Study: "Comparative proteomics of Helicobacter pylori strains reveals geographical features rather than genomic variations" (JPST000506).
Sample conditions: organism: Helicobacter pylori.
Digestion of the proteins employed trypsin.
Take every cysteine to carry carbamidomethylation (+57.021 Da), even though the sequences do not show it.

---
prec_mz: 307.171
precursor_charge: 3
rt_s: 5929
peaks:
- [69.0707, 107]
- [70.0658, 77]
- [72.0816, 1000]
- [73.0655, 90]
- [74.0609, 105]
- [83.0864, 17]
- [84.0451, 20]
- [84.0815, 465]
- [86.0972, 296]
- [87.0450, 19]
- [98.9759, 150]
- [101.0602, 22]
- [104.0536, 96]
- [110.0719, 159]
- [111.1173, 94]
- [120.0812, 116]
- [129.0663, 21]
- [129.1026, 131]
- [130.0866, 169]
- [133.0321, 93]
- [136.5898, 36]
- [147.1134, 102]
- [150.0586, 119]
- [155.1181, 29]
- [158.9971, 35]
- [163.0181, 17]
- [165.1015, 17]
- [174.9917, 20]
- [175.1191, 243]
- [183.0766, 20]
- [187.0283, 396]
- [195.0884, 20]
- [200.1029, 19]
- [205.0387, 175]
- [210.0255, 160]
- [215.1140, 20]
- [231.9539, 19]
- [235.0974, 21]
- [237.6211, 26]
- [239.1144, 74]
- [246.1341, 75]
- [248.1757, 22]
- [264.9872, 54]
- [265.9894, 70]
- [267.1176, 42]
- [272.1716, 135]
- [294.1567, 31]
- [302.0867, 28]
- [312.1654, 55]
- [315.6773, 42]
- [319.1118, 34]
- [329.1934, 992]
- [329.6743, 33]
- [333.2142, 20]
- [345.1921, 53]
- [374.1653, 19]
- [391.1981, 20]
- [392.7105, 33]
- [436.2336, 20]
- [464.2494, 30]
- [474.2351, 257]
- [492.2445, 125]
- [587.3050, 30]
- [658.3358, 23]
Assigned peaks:
175.12: y1 +R
272.17: y2 +P
136.59: y2^2
329.19: y3 +G
165.10: y3^2
391.20: b3 +KFD
492.24: b4 +T
312.17: y3-NH3
474.24: b4-H2O
237.62: b4-H2O^2
248.18: a2
464.25: a4
70.07: imm(P)
72.08: imm(V)
74.06: imm(T)
84.08: imm(K-NH3)
120.08: imm(F)
Top hit: KFDTVGPR
Certainty: 0.95
Also possible: none
Calculated mass: 918.4923 Da
Bonds covered: 5 of 7
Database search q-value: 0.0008
Protein match: Protein translocase subunit SecF (secF, O26073)
Species: Helicobacter pylori